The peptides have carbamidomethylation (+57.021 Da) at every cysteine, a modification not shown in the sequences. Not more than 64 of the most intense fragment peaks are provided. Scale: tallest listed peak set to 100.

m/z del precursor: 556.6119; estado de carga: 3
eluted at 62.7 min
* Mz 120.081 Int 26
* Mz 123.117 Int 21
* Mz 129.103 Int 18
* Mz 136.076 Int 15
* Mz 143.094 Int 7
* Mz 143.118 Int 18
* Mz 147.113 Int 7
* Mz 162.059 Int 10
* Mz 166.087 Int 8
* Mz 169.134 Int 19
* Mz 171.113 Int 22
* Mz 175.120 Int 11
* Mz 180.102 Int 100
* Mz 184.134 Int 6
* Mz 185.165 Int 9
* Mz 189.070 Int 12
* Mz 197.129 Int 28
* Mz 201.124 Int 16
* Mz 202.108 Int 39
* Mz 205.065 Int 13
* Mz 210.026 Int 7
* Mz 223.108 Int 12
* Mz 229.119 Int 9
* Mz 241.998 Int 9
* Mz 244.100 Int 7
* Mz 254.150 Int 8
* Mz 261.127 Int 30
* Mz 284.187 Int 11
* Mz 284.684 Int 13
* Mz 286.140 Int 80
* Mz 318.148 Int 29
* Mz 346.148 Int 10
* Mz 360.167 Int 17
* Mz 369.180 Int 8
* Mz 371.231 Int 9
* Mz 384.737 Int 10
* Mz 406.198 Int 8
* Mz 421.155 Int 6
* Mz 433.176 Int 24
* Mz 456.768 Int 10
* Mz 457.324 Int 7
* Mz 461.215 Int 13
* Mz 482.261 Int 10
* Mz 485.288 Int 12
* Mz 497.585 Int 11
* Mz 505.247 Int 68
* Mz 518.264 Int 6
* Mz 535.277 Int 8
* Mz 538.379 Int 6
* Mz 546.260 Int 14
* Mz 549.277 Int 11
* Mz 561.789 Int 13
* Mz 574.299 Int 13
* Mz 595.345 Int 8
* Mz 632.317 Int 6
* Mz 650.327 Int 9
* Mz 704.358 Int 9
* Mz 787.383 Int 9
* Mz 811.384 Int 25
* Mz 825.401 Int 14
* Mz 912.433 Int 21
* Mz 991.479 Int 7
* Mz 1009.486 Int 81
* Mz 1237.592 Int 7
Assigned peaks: 120.081 (imm(F)) | 166.087 (y1) | 197.129 (b2-CH4SO) | 223.108 (y2) | 254.150 (b3-CH4SO) | 261.127 (b2) | 286.140 (internal-GLD) | 318.148 (b3) | 360.167 (y3) | 433.176 (internal-M(ox)GLD) | 461.215 (y4) | 482.261 (b5-CH4SO) | 505.247 (y10^2) | 518.264 (a5) | 535.277 (precursor-CH4SO^3) | 546.260 (b5) | 549.277 (internal-PSGGHL) | 561.789 (y11^2) | 574.299 (y5) | 595.345 (b6-CH4SO) | 704.358 (y14^2) | 825.401 (y8) | 912.433 (y9) | 991.479 (y10-H2O) | 1009.486 (y10) | 1237.592 (y12)
Candidates:
  IM(ox)GLDLPSGGHLTHGF	99%
Modified residues: oxidation on M2
Elemental formula: C74H114N20O22S
Calculated monoisotopic mass: 1666.8137 Da
Mass error: +0.1 ppm
Share of listed intensity explained: 51%
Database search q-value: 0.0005
Source protein: Serine hydroxymethyltransferase (SHMT2, D8LFD6)
Peptide ends: one end was not made by the enzyme

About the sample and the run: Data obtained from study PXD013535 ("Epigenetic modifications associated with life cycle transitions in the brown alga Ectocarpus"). The sample was prepared from Ectocarpus siliculosus. Sample conditions: strain: Ec32; material: histones from isolated nuclei; extract: acid-extracted histones, SDS-PAGE gel band, protease digest. Cleavage enzyme: trypsin. The peptide ions were fragmented by HCD; the mass spectrometer was Q Exactive HF-X.